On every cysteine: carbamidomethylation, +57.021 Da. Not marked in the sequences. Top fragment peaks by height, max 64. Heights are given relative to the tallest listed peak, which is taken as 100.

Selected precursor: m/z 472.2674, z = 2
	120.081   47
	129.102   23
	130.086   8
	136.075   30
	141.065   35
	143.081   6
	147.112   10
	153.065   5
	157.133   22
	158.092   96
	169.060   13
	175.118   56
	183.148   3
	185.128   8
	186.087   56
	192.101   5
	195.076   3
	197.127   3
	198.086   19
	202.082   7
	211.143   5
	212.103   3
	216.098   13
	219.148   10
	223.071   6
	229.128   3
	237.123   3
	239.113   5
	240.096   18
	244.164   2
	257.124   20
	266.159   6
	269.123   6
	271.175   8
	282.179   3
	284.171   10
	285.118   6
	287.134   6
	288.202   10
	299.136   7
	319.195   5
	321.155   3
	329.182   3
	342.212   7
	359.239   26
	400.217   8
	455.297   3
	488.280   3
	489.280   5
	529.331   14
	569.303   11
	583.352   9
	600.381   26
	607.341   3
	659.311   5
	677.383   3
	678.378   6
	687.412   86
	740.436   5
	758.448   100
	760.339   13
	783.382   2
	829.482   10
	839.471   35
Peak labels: y1 +R = 175.118; y2 +I = 288.202; y3 +A = 359.239; y5 +QL = 600.381; y6 +S = 687.412; y7 +A = 758.448; y8 +A = 829.482; b2 +NA = 186.087; b3 +A = 257.124; y2-17 = 271.175; y3-17 = 342.212; y4-17 = 455.297; y5-17 = 583.352; y7-18 = 740.436; b2-17 = 169.060; b3-18 = 239.113; b3-17 = 240.096; a2 = 158.092; a3 = 229.128; int AA = 143.081; int LA-28 = 157.133; int LA = 185.128; int SQ-18 = 198.086; int SQ = 216.098; int ASQ-18 = 269.123; int ASQ = 287.134; int SQL = 329.182; int ASQL = 400.217
Likeliest peptide: NAASQLAIR
Probability: 0.99
Could also be: -
PTMs: none | Elemental formula: C39H70N14O13 | Precursor error: -4.7 ppm | Cleavages seen: 7 of 8 | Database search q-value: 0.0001 | Taxon: Mus musculus | Neutral mass: 942.520 Da | Residues the ladder does not order: Q5-L6

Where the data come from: This sample is of Mus musculus origin. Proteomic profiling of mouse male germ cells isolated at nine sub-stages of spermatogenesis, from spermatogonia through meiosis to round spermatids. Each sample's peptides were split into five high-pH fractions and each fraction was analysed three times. Conditions of this sample: material: male germ cells; fraction: fraction 3. Digestion: trypsin. Measured on Q Exactive HF (HCD).